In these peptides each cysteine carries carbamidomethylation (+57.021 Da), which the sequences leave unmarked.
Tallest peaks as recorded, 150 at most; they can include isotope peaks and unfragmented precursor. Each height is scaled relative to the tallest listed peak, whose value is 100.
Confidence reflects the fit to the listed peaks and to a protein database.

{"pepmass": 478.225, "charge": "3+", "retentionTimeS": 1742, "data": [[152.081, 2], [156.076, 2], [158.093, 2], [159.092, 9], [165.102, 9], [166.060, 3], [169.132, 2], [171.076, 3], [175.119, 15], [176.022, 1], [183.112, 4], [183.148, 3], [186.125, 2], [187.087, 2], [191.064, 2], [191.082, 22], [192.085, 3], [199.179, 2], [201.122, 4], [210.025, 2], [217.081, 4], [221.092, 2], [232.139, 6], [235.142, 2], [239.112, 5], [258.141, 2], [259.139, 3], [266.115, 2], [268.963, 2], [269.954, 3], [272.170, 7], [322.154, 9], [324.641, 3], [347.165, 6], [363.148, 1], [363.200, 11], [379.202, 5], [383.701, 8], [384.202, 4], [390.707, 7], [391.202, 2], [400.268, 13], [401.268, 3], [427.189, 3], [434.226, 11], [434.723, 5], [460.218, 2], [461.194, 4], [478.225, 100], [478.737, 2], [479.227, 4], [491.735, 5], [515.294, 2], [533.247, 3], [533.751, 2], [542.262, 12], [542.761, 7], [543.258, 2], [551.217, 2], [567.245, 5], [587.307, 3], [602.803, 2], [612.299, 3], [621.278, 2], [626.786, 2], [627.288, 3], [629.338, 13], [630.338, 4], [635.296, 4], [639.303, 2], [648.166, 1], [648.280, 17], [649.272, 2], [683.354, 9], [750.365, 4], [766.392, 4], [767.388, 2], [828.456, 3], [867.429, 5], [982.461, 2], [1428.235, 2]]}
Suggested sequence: YWTDTHNDKPR
Estimated confidence: 99%
Other candidates: -
Mods: none
Theoretical neutral mass: 1431.6531 Da
Bond coverage: 10 of 10
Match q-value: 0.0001
Protein's organism: Bombyx mori
Order taken from the database: none
Fragment matches:
ion	m/z
y1	175.119
y2	272.170
y3	400.268
y4	515.294
y5	629.338
y6	766.392
y6²⁺	383.701
y7	867.429
y7²⁺	434.226
y8	982.461
y8²⁺	491.735
y9²⁺	542.262
y10²⁺	635.296
y1-NH3	158.093
y5-NH3	612.299
y9-H2O²⁺	533.247
y10-NH3²⁺	626.786
b5-H2O	649.272
a2	322.154
precursor³⁺	478.225
internal TD	217.081
internal TH	239.112
immonium W	159.092
y6²⁺ M+1	384.202
y3 M+1	401.268
y7²⁺ M+1	434.723
y9-H2O²⁺ M+1	533.751
y9²⁺ M+1	542.761
y9²⁺ M+2	543.258
y10-NH3²⁺ M+1	627.288
y5 M+1	630.338

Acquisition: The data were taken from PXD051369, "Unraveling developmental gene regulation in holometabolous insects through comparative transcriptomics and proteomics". The sample originates from Bombyx mori. Sample details: material: whole animal; time: egg, freshly laid (white); stage: egg. Protease for the digest: trypsin. Fragmentation: HCD; instrument: Orbitrap Exploris 480.